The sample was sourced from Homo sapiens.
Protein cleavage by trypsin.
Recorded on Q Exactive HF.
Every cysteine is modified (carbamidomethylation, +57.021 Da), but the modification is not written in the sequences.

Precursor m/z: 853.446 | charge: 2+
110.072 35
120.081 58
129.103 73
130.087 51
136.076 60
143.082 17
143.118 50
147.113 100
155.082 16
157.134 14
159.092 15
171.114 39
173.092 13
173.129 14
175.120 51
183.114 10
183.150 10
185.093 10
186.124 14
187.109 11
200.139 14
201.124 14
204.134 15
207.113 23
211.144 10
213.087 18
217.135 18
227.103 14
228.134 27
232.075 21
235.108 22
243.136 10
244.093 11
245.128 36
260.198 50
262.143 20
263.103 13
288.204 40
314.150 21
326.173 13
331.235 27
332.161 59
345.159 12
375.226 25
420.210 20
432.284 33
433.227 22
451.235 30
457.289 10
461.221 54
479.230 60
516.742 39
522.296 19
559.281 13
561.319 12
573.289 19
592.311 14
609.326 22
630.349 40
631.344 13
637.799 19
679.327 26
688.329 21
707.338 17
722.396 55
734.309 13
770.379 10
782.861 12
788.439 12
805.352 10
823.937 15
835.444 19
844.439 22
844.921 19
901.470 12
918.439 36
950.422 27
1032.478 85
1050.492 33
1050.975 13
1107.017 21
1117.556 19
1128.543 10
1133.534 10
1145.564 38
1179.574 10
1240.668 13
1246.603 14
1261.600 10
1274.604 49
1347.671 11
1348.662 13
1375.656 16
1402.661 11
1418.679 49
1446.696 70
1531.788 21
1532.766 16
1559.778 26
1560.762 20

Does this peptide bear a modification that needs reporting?
Modifications to report: none.

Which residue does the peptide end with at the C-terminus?
Lysine, i.e. K.

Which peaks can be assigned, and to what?
120.08 is Imm-F, 129.10 is y1-H2O+, 130.09 is y1-NH3+, 147.11 is y1+, 235.11 is a2+, 260.20 is y2+, 263.10 is b2+, 331.24 is y3+, 432.28 is y4+, 516.74 is b9++, 561.32 is y5+, 573.29 is b10++, 679.33 is b12-H2O++, 688.33 is b12++, 722.40 is y13++, 734.31 is b6+, 805.35 is b7+, 844.44 is precursor-H2O++, 844.92 is precursor-NH3++, 918.44 is b8+, 1032.48 is b9+, 1128.54 is b10-NH3+, 1145.56 is b10+, 1246.60 is a11+, 1274.60 is b11+, 1375.66 is b12+, 1446.70 is b13+, 1531.79 is a14+, 1559.78 is b14+

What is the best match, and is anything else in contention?
- FDAERDALNIETAIK [99%]

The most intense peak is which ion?
The peak at m/z 147.113 comes from y1+, that is, the last residue (K), charge 1+.

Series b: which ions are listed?
b2, b6, b7, b8, b9, b10, b11, b12, b13 and b14.

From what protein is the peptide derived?
Annexin A2 (ANXA2, P07355), residues 33 to 47 (other genes whose proteins hold it: 1).

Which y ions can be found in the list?
y1, y2, y3, y4, y5 and y13.